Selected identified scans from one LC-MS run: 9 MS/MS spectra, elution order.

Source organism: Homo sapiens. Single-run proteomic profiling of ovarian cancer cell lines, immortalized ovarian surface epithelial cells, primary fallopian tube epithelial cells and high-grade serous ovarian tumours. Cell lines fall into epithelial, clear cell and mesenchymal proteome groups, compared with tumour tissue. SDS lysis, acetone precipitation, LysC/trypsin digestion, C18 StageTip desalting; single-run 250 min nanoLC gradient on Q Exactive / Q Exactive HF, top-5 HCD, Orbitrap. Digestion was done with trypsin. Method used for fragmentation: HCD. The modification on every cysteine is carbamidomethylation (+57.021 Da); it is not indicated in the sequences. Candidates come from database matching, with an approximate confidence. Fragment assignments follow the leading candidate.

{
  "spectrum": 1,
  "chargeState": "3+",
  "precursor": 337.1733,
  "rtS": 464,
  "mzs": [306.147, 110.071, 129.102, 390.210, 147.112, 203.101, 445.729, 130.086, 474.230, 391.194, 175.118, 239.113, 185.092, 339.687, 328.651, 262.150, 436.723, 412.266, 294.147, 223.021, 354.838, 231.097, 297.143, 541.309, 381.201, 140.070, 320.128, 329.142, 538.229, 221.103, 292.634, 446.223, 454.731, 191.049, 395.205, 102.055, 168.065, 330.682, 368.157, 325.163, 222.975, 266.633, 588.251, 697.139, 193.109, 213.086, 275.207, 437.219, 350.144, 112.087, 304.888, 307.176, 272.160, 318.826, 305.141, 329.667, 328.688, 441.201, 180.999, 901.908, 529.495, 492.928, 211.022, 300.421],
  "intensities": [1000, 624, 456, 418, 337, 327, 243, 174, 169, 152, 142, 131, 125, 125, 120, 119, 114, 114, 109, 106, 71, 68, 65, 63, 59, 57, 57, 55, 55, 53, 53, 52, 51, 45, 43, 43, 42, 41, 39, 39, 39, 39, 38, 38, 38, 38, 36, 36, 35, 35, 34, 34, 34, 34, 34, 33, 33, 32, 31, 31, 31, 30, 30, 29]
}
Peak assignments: 147.11 (y1 +K) | 275.21 (y2 +K) | 412.27 (y3 +H) | 541.31 (y4 +E) | 339.69 (y5++ +H) | 390.21 (y6++ +T) | 454.73 (y7++ +E) | 231.10 (b2 +TE) | 368.16 (b6++) | 129.10 (y1-H2O) | 130.09 (y1-NH3) | 262.15 (y4-H2O++) | 330.68 (y5-H2O++) | 381.20 (y6-H2O++) | 445.73 (y7-H2O++) | 446.22 (y7-NH3++) | 213.09 (b2-H2O) | 203.10 (a2) | 221.10 (int. TH-H2O) | 239.11 (int. TH) | 395.21 (int. EHK) | 102.06 (immonium E) | 110.07 (immonium H)
Candidate peptides:
1) TETHEHKK (0.99)
Elemental formula: C42H68N14O15
Error: -0.8 ppm
Taxon: Homo sapiens

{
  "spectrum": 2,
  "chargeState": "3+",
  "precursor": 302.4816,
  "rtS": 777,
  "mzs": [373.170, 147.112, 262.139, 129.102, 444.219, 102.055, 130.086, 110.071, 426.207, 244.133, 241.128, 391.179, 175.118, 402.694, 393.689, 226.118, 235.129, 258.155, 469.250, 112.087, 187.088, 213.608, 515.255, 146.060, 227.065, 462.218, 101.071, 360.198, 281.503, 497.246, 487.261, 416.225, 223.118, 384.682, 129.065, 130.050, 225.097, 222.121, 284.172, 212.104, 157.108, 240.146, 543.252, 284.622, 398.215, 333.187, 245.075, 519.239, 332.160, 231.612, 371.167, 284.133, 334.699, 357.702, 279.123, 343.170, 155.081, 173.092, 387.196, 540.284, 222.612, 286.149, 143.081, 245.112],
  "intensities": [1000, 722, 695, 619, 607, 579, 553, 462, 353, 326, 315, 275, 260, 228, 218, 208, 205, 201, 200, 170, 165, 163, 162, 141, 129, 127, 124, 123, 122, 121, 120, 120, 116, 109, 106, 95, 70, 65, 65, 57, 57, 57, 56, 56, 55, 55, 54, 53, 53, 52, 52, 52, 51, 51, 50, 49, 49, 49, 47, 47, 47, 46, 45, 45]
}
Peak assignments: 147.11 (y1 +K) | 262.14 (y2 +D) | 391.18 (y3 +E) | 462.22 (y4 +A) | 231.61 (y4++) | 519.24 (y5 +G) | 402.69 (y7++ +RE) | 258.16 (b2 +TR) | 387.20 (b3 +E) | 444.22 (b4 +G) | 222.61 (b4++) | 515.26 (b5 +A) | 129.10 (y1-H2O) | 130.09 (y1-NH3) | 245.11 (y2-NH3) | 373.17 (y3-H2O) | 187.09 (y3-H2O++) | 393.69 (y7-H2O++) | 240.15 (b2-H2O) | 241.13 (b2-NH3) | 426.21 (b4-H2O) | 213.61 (b4-H2O++) | 497.25 (b5-H2O) | 416.23 (a4) | 487.26 (a5) | 101.07 (int. GA-CO) | 129.07 (int. GA) | 227.07 (int. ED-H2O) | 245.08 (int. ED) | 286.15 (int. RE) | 343.17 (int. REG) | 102.06 (immonium E) | 112.09 (immonium R-NH3)
Candidate peptides:
1) TREGAEDK (0.99)
Elemental formula: C35H60N12O16
Error: -2.3 ppm
Taxon: Homo sapiens

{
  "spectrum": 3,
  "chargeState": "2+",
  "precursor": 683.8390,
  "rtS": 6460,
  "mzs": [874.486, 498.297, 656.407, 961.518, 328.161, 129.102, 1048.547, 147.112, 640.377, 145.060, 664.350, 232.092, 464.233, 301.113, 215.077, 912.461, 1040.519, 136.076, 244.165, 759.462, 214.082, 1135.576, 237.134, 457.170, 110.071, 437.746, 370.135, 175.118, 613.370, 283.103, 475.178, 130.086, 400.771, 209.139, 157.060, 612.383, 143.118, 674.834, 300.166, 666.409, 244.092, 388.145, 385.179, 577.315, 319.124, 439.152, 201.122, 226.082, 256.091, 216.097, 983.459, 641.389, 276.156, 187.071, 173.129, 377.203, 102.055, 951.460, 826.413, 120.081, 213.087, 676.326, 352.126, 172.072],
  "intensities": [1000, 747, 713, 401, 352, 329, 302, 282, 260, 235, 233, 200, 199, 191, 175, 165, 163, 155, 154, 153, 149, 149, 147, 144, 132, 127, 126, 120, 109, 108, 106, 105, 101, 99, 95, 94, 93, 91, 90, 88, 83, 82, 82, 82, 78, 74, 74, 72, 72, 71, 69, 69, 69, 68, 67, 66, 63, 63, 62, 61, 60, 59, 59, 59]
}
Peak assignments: 147.11 (y1 +K) | 276.16 (y2 +E) | 377.20 (y3 +T) | 464.23 (y4 +S) | 577.32 (y5 +L) | 664.35 (y6 +S) | 874.49 (y8 +PI) | 437.75 (y8++) | 961.52 (y9 +S) | 1048.55 (y10 +S) | 1135.58 (y11 +S) | 145.06 (b2 +SG) | 232.09 (b3 +S) | 319.12 (b4 +S) | 129.10 (y1-H2O) | 130.09 (y1-NH3) | 214.08 (b3-H2O) | 301.11 (b4-H2O) | 388.15 (b5-H2O) | 475.18 (b6-H2O) | 674.83 (parent-H2O++) | 173.13 (int. IS-CO) | 201.12 (int. IS) | 102.06 (immonium E)
Candidate peptides:
1) SGSSSSPISLSTEK (0.99)
Elemental formula: C55H95N15O25
Error: +0.8 ppm
Taxon: Homo sapiens

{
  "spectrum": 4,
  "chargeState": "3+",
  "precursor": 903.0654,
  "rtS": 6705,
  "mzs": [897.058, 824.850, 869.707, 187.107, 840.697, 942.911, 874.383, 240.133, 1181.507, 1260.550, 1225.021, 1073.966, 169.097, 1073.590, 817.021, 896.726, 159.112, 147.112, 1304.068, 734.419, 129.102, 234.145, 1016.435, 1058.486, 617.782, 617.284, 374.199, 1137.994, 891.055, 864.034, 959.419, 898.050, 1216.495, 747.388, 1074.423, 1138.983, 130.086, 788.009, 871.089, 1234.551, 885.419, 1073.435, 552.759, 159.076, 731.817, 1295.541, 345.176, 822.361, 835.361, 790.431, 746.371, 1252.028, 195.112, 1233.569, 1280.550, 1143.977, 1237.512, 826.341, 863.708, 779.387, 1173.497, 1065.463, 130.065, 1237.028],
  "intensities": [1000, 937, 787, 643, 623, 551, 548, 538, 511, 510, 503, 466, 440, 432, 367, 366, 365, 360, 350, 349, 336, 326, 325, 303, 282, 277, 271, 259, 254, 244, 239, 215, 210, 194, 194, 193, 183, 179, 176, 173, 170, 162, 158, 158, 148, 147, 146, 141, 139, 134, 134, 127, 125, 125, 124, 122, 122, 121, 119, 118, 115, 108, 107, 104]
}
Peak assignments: 147.11 (y1 +K) | 234.15 (y2 +S) | 747.39 (y6) | 374.20 (y6++) | 552.76 (y9++ +NQD) | 1233.57 (y10 +E) | 617.28 (y10++) | 731.82 (y12++ +ND) | 824.85 (y14++ +GE) | 874.38 (y15++ +V) | 942.91 (y16++ +H) | 1016.44 (y17++ +F) | 1137.99 (y19++ +EN) | 1181.51 (y20++ +S) | 1225.02 (y21++ +S) | 817.02 (y21+++) | 1260.55 (y22++ +A) | 840.70 (y22+++) | 1304.07 (y23++ +S) | 869.71 (y23+++) | 187.11 (b2 +VS) | 345.18 (b4 +AS) | 822.36 (b8) | 959.42 (b9 +H) | 1058.49 (b10 +V) | 1143.98 (b21++) | 1237.03 (b22++ +W) | 1280.55 (b23++ +S) | 129.10 (y1-H2O) | 130.09 (y1-NH3) | 1216.50 (y21-NH3++) | 1252.03 (y22-NH3++) | 1295.54 (y23-NH3++) | 169.10 (b2-H2O) | 240.13 (b3-H2O) | 159.11 (a2) | 896.73 (parent-H2O+++) | 897.06 (parent-NH3+++) | 159.08 (int. SA) | 617.78 (y10++ isotope)
Candidate peptides:
1) VSASSENFHVGENDENQDRGNWSK isolated at M+1 (0.90)
Elemental formula: C111H164N36O44
Taxon: Homo sapiens

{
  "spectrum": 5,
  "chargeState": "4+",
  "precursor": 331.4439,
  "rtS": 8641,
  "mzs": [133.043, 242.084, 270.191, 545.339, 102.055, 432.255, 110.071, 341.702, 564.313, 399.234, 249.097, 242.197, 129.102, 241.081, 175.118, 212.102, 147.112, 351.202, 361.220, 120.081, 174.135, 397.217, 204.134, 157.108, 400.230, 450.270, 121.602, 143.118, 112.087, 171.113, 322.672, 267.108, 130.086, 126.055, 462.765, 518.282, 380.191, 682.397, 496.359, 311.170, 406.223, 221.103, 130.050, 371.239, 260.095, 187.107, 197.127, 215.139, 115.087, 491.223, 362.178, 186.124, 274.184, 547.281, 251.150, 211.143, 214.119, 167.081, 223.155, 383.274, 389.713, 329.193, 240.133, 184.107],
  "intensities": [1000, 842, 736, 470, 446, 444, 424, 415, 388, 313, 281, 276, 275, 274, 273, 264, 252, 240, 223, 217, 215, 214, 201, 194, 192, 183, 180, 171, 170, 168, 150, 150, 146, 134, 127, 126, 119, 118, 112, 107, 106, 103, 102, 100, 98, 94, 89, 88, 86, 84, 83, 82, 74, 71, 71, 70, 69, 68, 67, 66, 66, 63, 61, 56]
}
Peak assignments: 175.12 (y1 +R) | 274.18 (y2 +V) | 361.22 (y3 +S) | 432.26 (y4 +A) | 545.34 (y5 +L) | 682.40 (y6 +H) | 341.70 (y6++) | 406.22 (y7++ +E) | 462.77 (y8++ +L) | 270.19 (b2 +RL) | 399.23 (b3 +E) | 389.71 (b6++ +LEH) | 157.11 (y1-H2O) | 397.22 (y7-H2O++) | 518.28 (y9-H2O++) | 242.20 (a2) | 371.24 (a3) | 362.18 (int. LEH-H2O) | 380.19 (int. LEH) | 102.06 (immonium E) | 110.07 (immonium H) | 112.09 (immonium R-NH3)
Candidate peptides:
1) RLELEHLASVR (0.99)
Elemental formula: C57H99N19O17
Error: -0.1 ppm
Taxon: Homo sapiens

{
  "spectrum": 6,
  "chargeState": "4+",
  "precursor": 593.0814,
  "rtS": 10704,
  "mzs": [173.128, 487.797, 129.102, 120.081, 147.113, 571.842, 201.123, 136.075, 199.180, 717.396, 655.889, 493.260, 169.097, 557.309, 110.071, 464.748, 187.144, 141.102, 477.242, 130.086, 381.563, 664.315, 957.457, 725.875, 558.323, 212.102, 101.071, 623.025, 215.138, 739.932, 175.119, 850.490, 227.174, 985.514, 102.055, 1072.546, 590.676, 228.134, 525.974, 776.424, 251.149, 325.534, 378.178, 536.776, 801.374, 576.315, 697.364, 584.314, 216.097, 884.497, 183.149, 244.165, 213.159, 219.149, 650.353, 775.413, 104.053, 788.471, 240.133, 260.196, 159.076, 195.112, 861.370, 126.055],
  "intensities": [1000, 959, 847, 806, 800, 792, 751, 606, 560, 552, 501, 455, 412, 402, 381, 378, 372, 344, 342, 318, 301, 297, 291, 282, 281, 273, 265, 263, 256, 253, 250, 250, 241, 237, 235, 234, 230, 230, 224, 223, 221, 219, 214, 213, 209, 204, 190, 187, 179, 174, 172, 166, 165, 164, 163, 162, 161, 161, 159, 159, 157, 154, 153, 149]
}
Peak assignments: 175.12 (y1 +R) | 487.80 (y9++) | 325.53 (y9+++) | 571.84 (y11++ +PA) | 381.56 (y11+++) | 655.89 (y13++ +PA) | 739.93 (y15++ +PA) | 525.97 (y16+++ +P) | 558.32 (y17+++ +P) | 590.68 (y18+++ +P) | 623.03 (y19+++ +P) | 201.12 (b2 +SL) | 173.13 (a2) | 240.13 (int. APA) | 557.31 (int. PPPPPA)
Candidate peptides:
1) SLNSTPPPPPAPAPAPPPALARPR (0.90)
Elemental formula: C108H173N31O29
Error: -2.1 ppm
Taxon: Homo sapiens

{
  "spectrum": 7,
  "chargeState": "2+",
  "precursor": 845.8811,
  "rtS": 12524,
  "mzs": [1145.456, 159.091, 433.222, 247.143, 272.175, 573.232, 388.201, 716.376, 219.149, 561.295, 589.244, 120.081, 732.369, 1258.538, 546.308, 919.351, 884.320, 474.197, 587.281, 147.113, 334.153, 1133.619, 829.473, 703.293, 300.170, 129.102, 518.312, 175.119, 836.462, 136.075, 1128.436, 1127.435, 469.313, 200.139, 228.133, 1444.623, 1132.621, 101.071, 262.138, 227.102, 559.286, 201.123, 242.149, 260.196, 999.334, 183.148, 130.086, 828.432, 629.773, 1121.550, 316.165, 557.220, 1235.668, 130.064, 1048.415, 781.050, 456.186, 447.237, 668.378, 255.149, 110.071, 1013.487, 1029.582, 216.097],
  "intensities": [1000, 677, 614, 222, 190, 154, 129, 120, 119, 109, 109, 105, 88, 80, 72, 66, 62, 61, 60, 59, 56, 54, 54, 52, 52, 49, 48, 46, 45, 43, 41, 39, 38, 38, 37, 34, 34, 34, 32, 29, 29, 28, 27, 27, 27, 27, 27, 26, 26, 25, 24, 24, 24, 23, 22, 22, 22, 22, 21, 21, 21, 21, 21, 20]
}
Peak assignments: 147.11 (y1 +K) | 262.14 (y2 +D) | 589.24 (y5 +PDD) | 703.29 (y6 +N) | 919.35 (y8 +SE) | 1048.42 (y9 +E) | 1145.46 (y10 +P) | 573.23 (y10++) | 1258.54 (y11 +I) | 629.77 (y11++) | 1444.62 (y12 +W) | 247.14 (b2 +VF) | 433.22 (b3 +W) | 546.31 (b4 +I) | 129.10 (y1-H2O) | 130.09 (y1-NH3) | 1127.44 (y10-H2O) | 1128.44 (y10-NH3) | 219.15 (a2) | 518.31 (a4) | 227.10 (int. PE) | 272.18 (int. WI-CO) | 300.17 (int. WI) | 334.15 (int. FW) | 447.24 (int. FWI) | 557.22 (int. PESEN) | 120.08 (immonium F) | 159.09 (immonium W)
Candidate peptides:
1) VFWIPESENPDDDK (0.99)
Elemental formula: C76H107N17O27
Error: -2.7 ppm
Taxon: Homo sapiens

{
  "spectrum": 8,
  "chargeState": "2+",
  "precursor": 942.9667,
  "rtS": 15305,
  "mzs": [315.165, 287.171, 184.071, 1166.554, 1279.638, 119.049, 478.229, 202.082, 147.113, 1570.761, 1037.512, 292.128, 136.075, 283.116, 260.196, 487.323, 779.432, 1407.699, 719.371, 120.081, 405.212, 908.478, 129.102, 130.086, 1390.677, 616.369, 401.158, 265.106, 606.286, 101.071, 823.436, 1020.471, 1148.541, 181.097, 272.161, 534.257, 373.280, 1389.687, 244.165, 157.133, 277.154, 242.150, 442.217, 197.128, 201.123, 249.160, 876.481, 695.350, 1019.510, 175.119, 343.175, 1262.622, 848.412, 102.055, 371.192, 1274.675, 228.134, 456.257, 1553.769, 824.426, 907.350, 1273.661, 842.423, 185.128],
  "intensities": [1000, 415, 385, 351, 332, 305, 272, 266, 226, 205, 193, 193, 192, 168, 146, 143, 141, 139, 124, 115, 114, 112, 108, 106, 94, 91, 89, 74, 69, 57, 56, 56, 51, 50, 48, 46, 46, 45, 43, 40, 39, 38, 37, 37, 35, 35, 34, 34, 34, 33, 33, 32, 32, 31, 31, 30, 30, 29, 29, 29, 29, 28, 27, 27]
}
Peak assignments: 147.11 (y1 +K) | 260.20 (y2 +L) | 373.28 (y3 +L) | 487.32 (y4 +N) | 616.37 (y5 +E) | 779.43 (y6 +Y) | 908.48 (y7 +E) | 1037.51 (y8 +E) | 1166.55 (y9 +E) | 1279.64 (y10 +L) | 1407.70 (y11 +Q) | 1570.76 (y12 +Y) | 842.42 (y13++ +I) | 202.08 (b2 +[+43.0058]-SA) | 315.17 (b3 +I) | 478.23 (b4 +Y) | 606.29 (b5 +Q) | 719.37 (b6 +L) | 848.41 (b7 +E) | 129.10 (y1-H2O) | 130.09 (y1-NH3) | 1019.51 (y8-H2O) | 1148.54 (y9-H2O) | 1262.62 (y10-NH3) | 1389.69 (y11-H2O) | 1390.68 (y11-NH3) | 695.35 (y11-H2O++) | 184.07 (b2-H2O) | 287.17 (a3) | 157.13 (int. AI-CO) | 185.13 (int. AI) | 228.13 (int. NL) | 242.15 (int. QL) | 249.16 (int. IY-CO) | 277.15 (int. IY) | 292.13 (int. YQ) | 371.19 (int. QLE) | 405.21 (int. IYQ) | 534.26 (int. YQLE) | 101.07 (immonium Q) | 102.06 (immonium E) | 136.08 (immonium Y)
Candidate peptides:
1) [+43.0058]-SAIYQLEEEYENLLK (0.99)
Elemental formula: C84H129N19O30
Error: +1.9 ppm
Taxon: Homo sapiens

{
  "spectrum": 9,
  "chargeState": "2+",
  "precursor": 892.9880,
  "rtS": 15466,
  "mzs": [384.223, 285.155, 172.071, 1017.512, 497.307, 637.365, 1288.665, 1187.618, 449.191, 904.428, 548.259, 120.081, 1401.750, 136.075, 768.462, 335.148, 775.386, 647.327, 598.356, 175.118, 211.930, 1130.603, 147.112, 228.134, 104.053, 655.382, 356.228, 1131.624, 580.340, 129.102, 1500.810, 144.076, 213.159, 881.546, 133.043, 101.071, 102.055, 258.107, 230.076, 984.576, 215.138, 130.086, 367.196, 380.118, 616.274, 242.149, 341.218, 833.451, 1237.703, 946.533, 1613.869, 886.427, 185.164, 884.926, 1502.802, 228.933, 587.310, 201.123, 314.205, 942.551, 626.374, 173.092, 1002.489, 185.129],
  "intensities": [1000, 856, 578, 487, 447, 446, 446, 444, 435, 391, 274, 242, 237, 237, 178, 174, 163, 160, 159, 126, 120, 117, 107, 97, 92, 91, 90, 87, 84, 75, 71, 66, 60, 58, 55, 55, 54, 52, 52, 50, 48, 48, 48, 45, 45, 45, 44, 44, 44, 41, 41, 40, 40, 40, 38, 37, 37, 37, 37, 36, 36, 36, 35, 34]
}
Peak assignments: 175.12 (y1 +R) | 335.15 (y2 +C) | 449.19 (y3 +N) | 548.26 (y4 +V) | 647.33 (y5 +V) | 775.39 (y6 +Q) | 904.43 (y7 +E) | 1017.51 (y8 +L) | 1130.60 (y9 +I) | 1187.62 (y10 +G) | 1288.67 (y11 +T) | 1401.75 (y12 +L) | 1500.81 (y13 +V) | 172.07 (b1 +[+43.0058]-Q) | 285.16 (b2 +I) | 384.22 (b3 +V) | 497.31 (b4 +L) | 598.36 (b5 +T) | 655.38 (b6 +G) | 768.46 (b7 +I) | 881.55 (b8 +L) | 1237.70 (b11 +EQV) | 367.20 (b3-NH3) | 580.34 (b5-H2O) | 637.37 (b6-H2O) | 144.08 (a1) | 356.23 (a3) | 185.16 (int. IV-CO) | 213.16 (int. IV) | 215.14 (int. LT) | 228.13 (int. QV) | 258.11 (int. EQ) | 314.21 (int. VLT) | 101.07 (immonium Q) | 102.06 (immonium E) | 133.04 (immonium C(cam))
Candidate peptides:
1) [+43.0058]-QIVLTGILEQVVNCR (0.99)
Elemental formula: C76H133N23O24S
Error: -0.0 ppm
Taxon: Homo sapiens